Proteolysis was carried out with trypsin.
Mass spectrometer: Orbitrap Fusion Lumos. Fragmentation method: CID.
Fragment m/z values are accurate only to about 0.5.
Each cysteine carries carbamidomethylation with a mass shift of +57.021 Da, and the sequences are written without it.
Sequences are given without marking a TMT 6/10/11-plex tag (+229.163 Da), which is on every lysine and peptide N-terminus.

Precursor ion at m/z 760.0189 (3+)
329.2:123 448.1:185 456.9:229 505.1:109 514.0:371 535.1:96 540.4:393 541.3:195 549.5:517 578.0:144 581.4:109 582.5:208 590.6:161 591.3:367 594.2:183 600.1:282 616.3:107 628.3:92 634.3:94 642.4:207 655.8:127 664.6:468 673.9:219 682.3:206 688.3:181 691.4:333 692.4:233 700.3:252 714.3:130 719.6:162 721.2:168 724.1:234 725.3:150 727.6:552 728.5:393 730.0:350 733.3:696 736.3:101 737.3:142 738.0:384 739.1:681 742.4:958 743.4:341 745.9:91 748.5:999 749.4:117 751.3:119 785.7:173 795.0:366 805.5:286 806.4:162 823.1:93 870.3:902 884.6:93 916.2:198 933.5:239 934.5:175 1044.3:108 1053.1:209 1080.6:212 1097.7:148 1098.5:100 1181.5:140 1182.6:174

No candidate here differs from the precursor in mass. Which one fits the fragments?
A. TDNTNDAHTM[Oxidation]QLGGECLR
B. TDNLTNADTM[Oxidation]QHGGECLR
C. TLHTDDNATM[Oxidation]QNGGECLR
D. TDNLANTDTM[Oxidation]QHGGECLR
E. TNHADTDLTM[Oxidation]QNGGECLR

It is C, TLHTDDNATM[Oxidation]QNGGECLR. Matches among the b and y ions: 12 for A, 5 for B, 19 for C, 5 for D and 16 for E.

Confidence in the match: almost certain
Peak labels: 456.9 -> b6(2+) | 514.0 -> b7(2+) | 549.5 -> b8(2+) | 581.4 -> b3 | 591.3 -> y10(2+) | 600.1 -> b9(2+) | 616.3 -> y5-H2O | 634.3 -> y5 | 682.3 -> b4 | 691.4 -> y6 | 737.3 -> b11(2+) | 805.5 -> y7 | 806.4 -> y7 13C | 823.1 -> b13(2+) | 916.2 -> b15(2+) | 933.5 -> y8 | 934.5 -> y8 13C | 1080.6 -> y9 | 1097.7 -> b8 | 1098.5 -> b8 13C | 1181.5 -> y10